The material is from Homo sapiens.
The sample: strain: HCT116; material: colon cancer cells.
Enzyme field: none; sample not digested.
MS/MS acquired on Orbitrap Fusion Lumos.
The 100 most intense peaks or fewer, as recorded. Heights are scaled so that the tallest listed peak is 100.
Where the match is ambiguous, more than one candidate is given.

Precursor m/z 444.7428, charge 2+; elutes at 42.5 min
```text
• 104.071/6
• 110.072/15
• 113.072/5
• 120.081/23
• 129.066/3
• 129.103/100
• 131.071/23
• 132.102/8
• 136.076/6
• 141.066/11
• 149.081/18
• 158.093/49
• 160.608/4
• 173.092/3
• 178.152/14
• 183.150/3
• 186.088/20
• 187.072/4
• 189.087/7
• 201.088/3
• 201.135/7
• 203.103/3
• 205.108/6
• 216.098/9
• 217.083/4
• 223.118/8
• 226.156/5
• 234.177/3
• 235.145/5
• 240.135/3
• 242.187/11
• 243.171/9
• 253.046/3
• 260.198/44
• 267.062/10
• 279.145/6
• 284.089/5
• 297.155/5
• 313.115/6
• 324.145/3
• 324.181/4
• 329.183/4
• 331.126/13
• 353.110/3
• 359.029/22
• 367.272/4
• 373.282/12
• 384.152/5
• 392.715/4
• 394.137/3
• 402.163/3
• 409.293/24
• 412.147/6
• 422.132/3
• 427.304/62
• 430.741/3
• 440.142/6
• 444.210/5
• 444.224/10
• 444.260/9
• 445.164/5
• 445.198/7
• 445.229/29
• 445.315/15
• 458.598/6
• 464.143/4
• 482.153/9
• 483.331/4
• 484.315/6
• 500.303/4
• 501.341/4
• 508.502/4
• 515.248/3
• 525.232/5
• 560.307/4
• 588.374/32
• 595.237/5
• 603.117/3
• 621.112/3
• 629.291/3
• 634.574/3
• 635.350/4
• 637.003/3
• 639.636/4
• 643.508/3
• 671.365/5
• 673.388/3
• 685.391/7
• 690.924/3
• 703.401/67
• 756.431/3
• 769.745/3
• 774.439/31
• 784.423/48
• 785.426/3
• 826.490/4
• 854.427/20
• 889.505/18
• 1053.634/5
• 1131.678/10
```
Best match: NADSQIKL
Chance of being right: 99%
PTMs: none
Molecular formula: C37H65N11O14
Calculated monoisotopic mass: 887.4712 Da
Source protein: Histone H1.0 (H1-0, P07305)
Residues: 63-70
Neutral mass: 887.471 Da
Order not fixed by the main ion series: none
Peak assignments:
132.102 → y1
260.198 → y2
373.282 → y3
501.341 → y4
588.374 → y5
703.401 → y6
774.439 → y7
186.088 → b2
629.291 → b6
242.187 → y2-18
243.171 → y2-17
483.331 → y4-18
484.315 → y4-17
685.391 → y6-18
756.431 → y7-18
284.089 → b3-17
158.093 → a2
313.115 → int DSQ-18
329.183 → int SQI
331.126 → int DSQ
402.163 → int ADSQ
444.210 → int DSQI